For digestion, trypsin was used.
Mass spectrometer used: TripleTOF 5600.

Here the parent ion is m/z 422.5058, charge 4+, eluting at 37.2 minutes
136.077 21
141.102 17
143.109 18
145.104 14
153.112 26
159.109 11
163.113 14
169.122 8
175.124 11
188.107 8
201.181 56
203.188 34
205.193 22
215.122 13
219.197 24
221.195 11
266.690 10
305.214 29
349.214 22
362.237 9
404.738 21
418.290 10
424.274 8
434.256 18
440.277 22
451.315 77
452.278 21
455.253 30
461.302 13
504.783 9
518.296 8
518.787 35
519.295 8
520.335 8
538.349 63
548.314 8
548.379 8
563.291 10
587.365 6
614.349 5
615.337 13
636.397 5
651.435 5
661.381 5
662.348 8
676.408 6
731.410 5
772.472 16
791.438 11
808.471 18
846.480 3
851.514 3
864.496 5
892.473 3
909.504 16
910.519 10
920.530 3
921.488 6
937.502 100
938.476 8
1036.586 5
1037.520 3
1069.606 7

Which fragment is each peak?
b5 937.502
y1 451.315
y2 538.349
b6(2+) 518.787
whole tag 305.214
y5(2+) 440.277
b4(2+) 404.738
b4 808.471
b4-NH3 791.438
y2-H2O 520.335
y3 651.435
b6 1036.586

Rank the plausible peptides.
[iTRAQ8plex]-ARFEEVLSK[iTRAQ8plex] - very high

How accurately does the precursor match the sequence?
The calculated m/z comes out at 422.5054, for an error of +0.9 ppm.

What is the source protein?
Protein Niban 2 (NIBAN2, Q96TA1), residues 285 to 293.

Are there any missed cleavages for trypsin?
Missed cleavages: 1; C-terminal to R2.

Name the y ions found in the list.
y1, y2, y3 and y5.